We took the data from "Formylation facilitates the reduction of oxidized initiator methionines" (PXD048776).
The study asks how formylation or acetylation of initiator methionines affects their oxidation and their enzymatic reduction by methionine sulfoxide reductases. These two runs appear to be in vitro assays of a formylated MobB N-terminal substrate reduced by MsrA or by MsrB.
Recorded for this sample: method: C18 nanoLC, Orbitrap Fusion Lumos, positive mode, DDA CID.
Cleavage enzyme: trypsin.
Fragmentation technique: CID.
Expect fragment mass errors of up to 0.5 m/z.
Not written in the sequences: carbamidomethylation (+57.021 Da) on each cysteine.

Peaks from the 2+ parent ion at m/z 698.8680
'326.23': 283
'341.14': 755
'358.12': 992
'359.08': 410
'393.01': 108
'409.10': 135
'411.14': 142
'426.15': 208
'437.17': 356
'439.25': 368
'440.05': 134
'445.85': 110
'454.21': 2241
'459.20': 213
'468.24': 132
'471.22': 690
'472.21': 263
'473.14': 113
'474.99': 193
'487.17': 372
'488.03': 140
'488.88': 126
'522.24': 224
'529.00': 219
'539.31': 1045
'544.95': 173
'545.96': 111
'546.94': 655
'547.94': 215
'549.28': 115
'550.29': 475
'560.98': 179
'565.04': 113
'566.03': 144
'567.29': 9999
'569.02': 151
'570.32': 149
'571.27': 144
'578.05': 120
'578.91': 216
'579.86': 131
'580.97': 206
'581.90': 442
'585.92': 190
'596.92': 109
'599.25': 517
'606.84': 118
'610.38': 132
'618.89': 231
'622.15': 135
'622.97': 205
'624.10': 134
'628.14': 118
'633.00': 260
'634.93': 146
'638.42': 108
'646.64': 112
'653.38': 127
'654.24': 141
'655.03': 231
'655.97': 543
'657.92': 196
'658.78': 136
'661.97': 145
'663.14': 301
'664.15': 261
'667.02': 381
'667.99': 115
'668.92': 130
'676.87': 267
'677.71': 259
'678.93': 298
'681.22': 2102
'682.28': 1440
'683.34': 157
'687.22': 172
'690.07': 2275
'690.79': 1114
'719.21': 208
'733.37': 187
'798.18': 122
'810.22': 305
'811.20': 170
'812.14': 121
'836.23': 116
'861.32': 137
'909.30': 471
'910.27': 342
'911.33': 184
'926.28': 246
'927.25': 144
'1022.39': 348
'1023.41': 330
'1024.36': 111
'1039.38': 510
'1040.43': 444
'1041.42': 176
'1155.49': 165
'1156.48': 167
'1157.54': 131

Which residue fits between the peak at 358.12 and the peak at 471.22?
With a residue mass of 113.08, leucine or isoleucine (L/I) matches the gap of 113.10.

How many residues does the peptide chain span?
It has 11 residues.

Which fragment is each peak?
  358.12 y(3)
  471.22 y(4)
  926.28 b(7)
  1039.38 b(8)
  341.14 y(3)-NH3
  454.21 y(4)-NH3
  810.22 b(6)-NH3
  909.30 b(7)-NH3
  1022.39 b(8)-NH3
  690.07 parent-H2O^2+
  690.79 parent-NH3^2+
  472.21 y(4) isotope
  811.20 b(6)-NH3 isotope
  910.27 b(7)-NH3 isotope
  927.25 b(7) isotope

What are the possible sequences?
- QIFM(+15.99)QYVLPNK (0.99)

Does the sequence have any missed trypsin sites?
Missed cleavages: none.

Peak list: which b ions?
b7 and b8.

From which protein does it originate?
Glycerol-3-phosphate transporter (glpT, P08194), residues 243 to 253.

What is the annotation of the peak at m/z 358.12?
You are looking at y(3) at m/z 358.12, which corresponds to the last 3 residues (PNK), charge 1+.